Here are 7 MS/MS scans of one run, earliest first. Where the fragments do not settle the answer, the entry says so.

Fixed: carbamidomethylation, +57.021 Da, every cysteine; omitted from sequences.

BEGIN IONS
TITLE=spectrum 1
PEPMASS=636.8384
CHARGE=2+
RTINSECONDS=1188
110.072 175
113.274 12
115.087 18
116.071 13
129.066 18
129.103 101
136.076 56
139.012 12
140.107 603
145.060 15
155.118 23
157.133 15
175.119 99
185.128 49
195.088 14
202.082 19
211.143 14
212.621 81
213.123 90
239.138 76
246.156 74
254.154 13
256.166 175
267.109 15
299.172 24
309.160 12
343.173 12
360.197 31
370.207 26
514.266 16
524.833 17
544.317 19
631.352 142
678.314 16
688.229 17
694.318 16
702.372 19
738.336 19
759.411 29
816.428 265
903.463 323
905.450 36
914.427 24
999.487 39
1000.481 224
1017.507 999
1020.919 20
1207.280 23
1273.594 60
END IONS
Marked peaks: 175.119 -> y1 | 246.156 -> y2 | 360.197 -> y3 | 544.317 -> y4 | 631.352 -> y5 | 759.411 -> y6 | 816.428 -> y7 | 903.463 -> y8 | 1017.507 -> y9 | 256.166 -> b2 | 370.207 -> b3 | 514.266 -> b5 | 343.173 -> y3-NH3 | 999.487 -> y9-H2O | 1000.481 -> y9-NH3 | 239.138 -> b2-NH3 | 145.060 -> int(SG) | 202.082 -> int(NS) | 299.172 -> int(K[Propionyl]N)
Candidate: AK[Propionyl]NSGQSK[Propionyl]NAR - 90%
Molecular formula: C51H89N19O19 | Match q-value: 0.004

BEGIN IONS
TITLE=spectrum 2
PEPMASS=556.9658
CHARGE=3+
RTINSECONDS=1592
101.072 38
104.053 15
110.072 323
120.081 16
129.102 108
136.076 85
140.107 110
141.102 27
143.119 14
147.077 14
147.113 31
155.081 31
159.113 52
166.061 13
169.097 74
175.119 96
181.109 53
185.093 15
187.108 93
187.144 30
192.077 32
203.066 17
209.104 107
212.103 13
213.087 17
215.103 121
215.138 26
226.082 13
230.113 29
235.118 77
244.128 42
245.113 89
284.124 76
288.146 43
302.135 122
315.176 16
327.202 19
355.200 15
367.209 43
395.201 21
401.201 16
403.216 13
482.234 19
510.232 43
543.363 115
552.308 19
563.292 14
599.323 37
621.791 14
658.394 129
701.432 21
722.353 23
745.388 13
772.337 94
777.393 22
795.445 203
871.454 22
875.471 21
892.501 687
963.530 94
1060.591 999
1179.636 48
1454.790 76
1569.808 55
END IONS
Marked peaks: 175.119 -> y1 | 543.363 -> y3 | 658.394 -> y4 | 795.445 -> y5 | 892.501 -> y6 | 963.530 -> y7 | 1060.591 -> y8 | 599.323 -> y9^2 | 1454.790 -> y12 | 1569.808 -> y13 | 215.103 -> b2 | 302.135 -> b3 | 401.201 -> b4 | 777.393 -> b8 | 875.471 -> y6-NH3 | 1179.636 -> y9-H2O | 284.124 -> b3-H2O | 187.108 -> a2 | 141.102 -> int(PA-CO) | 169.097 -> int(PA) | 181.109 -> int(AH-CO) | 203.066 -> int(DS) | 209.104 -> int(AH) | 235.118 -> int(HP) | 395.201 -> int(SVAH) | 110.072 -> imm H
Candidate: VDSVAHPAPHDK[Propionyl]K[Propionyl]R - 90%
Molecular formula: C73H117N23O22 | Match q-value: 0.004

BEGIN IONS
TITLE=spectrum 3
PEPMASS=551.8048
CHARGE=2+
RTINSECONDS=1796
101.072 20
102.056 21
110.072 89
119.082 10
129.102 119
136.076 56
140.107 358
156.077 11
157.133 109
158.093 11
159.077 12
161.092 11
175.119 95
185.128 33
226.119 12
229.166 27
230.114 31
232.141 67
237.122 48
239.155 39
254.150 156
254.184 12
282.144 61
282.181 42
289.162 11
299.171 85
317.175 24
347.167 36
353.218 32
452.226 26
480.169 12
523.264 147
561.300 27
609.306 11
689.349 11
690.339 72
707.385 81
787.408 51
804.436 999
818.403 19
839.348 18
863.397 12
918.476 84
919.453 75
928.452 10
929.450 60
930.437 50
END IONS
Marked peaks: 175.119 -> y1 | 289.162 -> y2 | 452.226 -> y3 | 523.264 -> y4 | 707.385 -> y5 | 804.436 -> y6 | 918.476 -> y7 | 299.171 -> b2 | 158.093 -> y1-NH3 | 787.408 -> y6-NH3 | 282.144 -> b2-NH3 | 157.133 -> a1 | 282.181 -> int(PK[Propionyl]) | 353.218 -> int(PK[Propionyl]A) | 136.076 -> imm Y
Candidate: K[Propionyl]NPK[Propionyl]AYNR - 70%; alternatively [Propionyl]-KNPK[Propionyl]AYNR - 20%

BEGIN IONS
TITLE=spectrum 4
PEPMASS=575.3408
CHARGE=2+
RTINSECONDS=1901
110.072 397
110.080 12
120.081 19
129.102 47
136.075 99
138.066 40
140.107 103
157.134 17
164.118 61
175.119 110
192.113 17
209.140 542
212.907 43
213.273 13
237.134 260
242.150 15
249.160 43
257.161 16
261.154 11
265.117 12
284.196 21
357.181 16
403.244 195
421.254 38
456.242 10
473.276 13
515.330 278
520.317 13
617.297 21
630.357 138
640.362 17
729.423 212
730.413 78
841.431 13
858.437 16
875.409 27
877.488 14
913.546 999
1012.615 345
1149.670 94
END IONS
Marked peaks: 175.119 -> y1 | 515.330 -> y4 | 630.357 -> y5 | 729.423 -> y6 | 913.546 -> y7 | 1012.615 -> y8 | 237.134 -> b2 | 421.254 -> b3 | 257.161 -> y2-NH3 | 403.244 -> b3-H2O | 209.140 -> a2 | 1149.670 -> p | 242.150 -> int(GK[Propionyl]) | 284.196 -> int(VK[Propionyl]) | 456.242 -> int(K[Propionyl]VDG) | 110.072 -> imm H
Candidate: HVK[Propionyl]VDGK[Propionyl]VR - 90%
Molecular formula: C51H88N16O14 | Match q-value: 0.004

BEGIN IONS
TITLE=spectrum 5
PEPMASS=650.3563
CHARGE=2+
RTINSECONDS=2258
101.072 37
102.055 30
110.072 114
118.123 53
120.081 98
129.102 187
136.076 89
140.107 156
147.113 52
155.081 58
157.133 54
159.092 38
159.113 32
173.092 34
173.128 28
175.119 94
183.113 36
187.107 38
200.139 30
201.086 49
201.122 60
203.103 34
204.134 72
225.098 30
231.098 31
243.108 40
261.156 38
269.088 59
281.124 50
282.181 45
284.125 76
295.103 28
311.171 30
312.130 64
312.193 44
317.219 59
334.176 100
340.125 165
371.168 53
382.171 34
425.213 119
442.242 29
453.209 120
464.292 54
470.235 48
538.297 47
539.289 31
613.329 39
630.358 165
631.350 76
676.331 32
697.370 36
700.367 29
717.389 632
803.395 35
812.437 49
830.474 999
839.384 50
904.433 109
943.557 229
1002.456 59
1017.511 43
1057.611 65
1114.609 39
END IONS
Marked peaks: 175.119 -> y1 | 630.358 -> y5 | 717.389 -> y6 | 830.474 -> y7 | 943.557 -> y8 | 1057.611 -> y9 | 243.108 -> b4 | 470.235 -> b6 | 613.329 -> y5-NH3 | 700.367 -> y6-NH3 | 225.098 -> b4-H2O | 340.125 -> b5-NH3 | 453.209 -> b6-NH3 | 442.242 -> a6 | 173.128 -> int(IS-CO) | 183.113 -> int(IS-H2O) | 201.122 -> int(IS) | 282.181 -> int(PK[Propionyl])
Candidate: GGAGNIISPK[Propionyl]SSR - 90%
Molecular formula: C54H94N18O19 | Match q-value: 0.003

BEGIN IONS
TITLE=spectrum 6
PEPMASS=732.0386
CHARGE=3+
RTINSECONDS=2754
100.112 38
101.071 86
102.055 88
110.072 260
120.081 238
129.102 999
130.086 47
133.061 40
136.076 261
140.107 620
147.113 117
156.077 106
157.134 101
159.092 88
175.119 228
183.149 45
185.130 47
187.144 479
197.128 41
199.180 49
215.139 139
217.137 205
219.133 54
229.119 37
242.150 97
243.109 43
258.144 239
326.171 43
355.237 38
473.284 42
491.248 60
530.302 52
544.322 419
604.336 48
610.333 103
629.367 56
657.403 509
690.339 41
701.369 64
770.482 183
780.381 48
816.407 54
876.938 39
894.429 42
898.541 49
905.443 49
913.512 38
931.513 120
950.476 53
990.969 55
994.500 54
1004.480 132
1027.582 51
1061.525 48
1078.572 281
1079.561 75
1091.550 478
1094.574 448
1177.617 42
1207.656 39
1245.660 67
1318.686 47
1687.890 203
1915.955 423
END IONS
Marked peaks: 175.119 -> y1 | 473.284 -> y3 | 544.322 -> y4 | 657.403 -> y5 | 770.482 -> y6 | 898.541 -> y7 | 1027.582 -> y8 | 215.139 -> b2 | 1915.955 -> y15-CH4SO | 197.128 -> b2-H2O | 187.144 -> a2 | 355.237 -> int(QLI) | 101.071 -> imm Q | 102.055 -> imm E | 136.076 -> imm Y
Candidate: TLNDM[Oxidation]RQEYEQLIAK[Propionyl]NR - 85%; alternatively something unlisted - 15%
Molecular formula: C92H152N28O32S | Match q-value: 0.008

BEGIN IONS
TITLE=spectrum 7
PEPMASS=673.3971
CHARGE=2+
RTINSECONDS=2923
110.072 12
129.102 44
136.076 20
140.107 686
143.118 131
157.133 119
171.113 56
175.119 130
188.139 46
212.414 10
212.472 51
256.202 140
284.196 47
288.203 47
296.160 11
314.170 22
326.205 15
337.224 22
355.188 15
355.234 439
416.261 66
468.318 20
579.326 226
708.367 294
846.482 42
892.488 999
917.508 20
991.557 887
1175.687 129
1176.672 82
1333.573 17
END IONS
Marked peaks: 175.119 -> y1 | 288.203 -> y2 | 416.261 -> y3 | 579.326 -> y4 | 708.367 -> y5 | 892.488 -> y6 | 991.557 -> y7 | 1175.687 -> y8 | 171.113 -> b2 | 355.234 -> b3 | 337.224 -> b3-H2O | 143.118 -> a2 | 256.202 -> int(K[Propionyl]V-CO) | 284.196 -> int(K[Propionyl]V) | 296.160 -> int(K[Propionyl]E-H2O) | 314.170 -> int(K[Propionyl]E) | 468.318 -> int(K[Propionyl]VK[Propionyl]) | 136.076 -> imm Y
Candidate: GLK[Propionyl]VK[Propionyl]EYQLR - 90%
Molecular formula: C62H104N16O17 | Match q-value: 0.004

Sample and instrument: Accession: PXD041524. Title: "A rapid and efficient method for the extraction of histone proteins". The origin of the sample is Saccharomyces cerevisiae. Histones extracted with acidified ethanol and processed by filter-aided sample preparation; peptides separated on home-made C18 column, 56-min acetonitrile gradient, Easy nLC-1000 with Q Exactive HF, data-dependent top-15 HCD. Enzyme: trypsin. Run on Q Exactive HF.